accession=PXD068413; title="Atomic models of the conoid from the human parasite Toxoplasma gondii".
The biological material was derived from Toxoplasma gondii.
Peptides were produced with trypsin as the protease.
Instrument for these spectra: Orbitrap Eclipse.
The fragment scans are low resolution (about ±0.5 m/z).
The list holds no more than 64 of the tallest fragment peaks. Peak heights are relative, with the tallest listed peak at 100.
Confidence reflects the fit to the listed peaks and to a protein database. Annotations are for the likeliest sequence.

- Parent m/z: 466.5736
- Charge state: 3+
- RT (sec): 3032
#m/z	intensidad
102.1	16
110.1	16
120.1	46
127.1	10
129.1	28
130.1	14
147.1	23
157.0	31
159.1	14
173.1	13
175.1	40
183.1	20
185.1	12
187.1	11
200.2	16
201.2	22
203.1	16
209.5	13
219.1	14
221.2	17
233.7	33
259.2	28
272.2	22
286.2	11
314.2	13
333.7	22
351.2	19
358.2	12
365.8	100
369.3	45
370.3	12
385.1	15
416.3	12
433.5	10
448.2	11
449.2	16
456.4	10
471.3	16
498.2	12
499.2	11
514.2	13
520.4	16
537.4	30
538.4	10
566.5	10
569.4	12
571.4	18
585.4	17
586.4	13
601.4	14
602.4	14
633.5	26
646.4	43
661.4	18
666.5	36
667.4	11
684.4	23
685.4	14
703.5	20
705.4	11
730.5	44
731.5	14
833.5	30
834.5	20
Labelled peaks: {"175.1": "y1 +R", "272.2": "y2 +P", "369.3": "y3 +P", "233.7": "y4++ +P", "537.4": "y5 +A", "666.5": "y6 +E", "333.7": "y6++", "201.2": "b2 +LS", "661.4": "b6", "520.4": "y5-NH3", "183.1": "b2-H2O", "120.1": "imm F", "370.3": "y3 isotope", "538.4": "y5 isotope", "667.4": "y6 isotope"}
Best match: LSFPSEAEAPPPR
P(correct): 99%
Runners-up: -
PTMs: none
Calculated monoisotopic mass: 1396.6987 Da
Precursor error: +0.2 ppm
Intensity explained: 29%
Cleavages seen: 8 of 12
Organism: Toxoplasma gondii
Measured neutral mass: 1396.699 Da